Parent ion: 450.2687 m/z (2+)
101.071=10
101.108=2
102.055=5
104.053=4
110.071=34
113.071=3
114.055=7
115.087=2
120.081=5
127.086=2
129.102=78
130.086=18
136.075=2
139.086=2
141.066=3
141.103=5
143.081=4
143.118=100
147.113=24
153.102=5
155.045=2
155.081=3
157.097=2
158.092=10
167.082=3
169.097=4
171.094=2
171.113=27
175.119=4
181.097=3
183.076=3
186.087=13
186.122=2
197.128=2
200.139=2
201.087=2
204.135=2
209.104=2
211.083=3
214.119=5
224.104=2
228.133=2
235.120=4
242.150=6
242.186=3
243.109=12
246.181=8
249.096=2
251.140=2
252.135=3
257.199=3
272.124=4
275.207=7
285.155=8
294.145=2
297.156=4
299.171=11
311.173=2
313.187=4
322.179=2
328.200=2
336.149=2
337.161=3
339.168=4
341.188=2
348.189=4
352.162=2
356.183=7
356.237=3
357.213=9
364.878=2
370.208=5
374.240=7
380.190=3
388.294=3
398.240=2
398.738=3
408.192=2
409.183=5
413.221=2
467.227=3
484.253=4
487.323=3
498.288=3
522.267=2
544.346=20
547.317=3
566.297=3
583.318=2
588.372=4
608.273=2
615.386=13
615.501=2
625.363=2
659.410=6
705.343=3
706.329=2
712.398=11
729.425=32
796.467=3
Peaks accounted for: 101.071 imm(Q), 101.108 imm(K), 129.102 y1-H2O, 130.086 y1-NH3, 143.118 a2, 147.113 y1, 153.102 b2-H2O, 158.092 int NA-CO, 171.113 b2, 186.087 int NA, 186.122 int VN-CO, 200.139 int QV-CO, 214.119 int VN, 228.133 int QV, 242.150 int LQ, 243.109 int NAG, 246.181 y2, 285.155 b3, 299.171 int GLQ, 339.168 b4-NH3, 357.213 y3-NH3, 370.208 int AGLQ, 374.240 y3, 398.240 int GLQV, 487.323 y4, 544.346 y5, 615.386 y6, 712.398 y7-NH3, 729.425 y7
Matches:
#1 AVNAGLQVK (0.99)
Formula: C39H70N12O12
Calculated mass: 898.5236 Da
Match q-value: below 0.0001
Source protein: Ketol-acid reductoisomerase (NADP(+)) (ilvC, Q1LPX7)
Neutral mass: 898.523 Da
Stretches of unproven order: A1-V2

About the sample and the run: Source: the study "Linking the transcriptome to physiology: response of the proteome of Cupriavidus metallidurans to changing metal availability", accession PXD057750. Sample species: Cupriavidus metallidurans CH34. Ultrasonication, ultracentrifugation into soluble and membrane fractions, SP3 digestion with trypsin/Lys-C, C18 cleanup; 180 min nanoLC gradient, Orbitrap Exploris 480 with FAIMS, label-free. Digestion: trypsin. Fragment spectra were generated by HCD and measured on Orbitrap Exploris 480.